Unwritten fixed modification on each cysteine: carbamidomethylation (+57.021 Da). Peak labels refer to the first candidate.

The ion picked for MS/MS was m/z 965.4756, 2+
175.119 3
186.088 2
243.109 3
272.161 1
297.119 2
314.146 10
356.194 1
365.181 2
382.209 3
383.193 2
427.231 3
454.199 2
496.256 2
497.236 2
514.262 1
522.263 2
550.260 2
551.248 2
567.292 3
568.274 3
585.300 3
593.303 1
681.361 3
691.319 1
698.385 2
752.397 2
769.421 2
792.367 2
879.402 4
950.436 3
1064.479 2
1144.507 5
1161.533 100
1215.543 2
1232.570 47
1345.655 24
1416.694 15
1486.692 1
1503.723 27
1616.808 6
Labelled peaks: y10 1161.533, y11 1232.570, y14 1503.723, y12 1345.655, y13 1416.694, b3 314.146, y15 1616.808, y10-17 1144.507, y7 879.402, b6-17 568.274, int(NQ) 243.109, b4 427.231, b6 585.300, y8 950.436, b7-17 681.361, b6-18 567.292, y1 175.119, b2 186.088, y11-17 1215.543, y9 1064.479, b3-17 297.119, b7 698.385, b8-17 752.397, b8 769.421, y6 792.367, b5-17 497.236, b5-18 496.256, b5 514.262, int(LSA) 272.161, y14-17 1486.692, int(NQL) 356.194, y5 691.319
Likeliest peptide: ANQLSALAPNASTCNLER, 99%
Mods: only the fixed ones
Chemical formula: C78H132N26O29S
Calculated mass: 1928.9374 Da
Error: -0.4 ppm
Explained intensity: 95%
Backbone bonds with an ion: 13 of 17
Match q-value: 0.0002
Protein: Coatomer subunit beta' (LOC113504086, A0A7E5WNS7)
Taxon: Trichoplusia ni
Precursor neutral mass: 1928.937 Da
Stretches of unproven order: A1-N2, C14-E17

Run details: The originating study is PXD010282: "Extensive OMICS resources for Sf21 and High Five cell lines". The study's record names Spodoptera frugiperda and Trichoplusia ni. Recorded for this sample: strain: High Five; material: cells; extract: tryptic peptides, high pH reversed-phase prefractionated; method: MaxQuant Andromeda peak list, HCD FTMS. Cleaved with trypsin. The software merged each recognised isotope cluster into one peak at charge 1.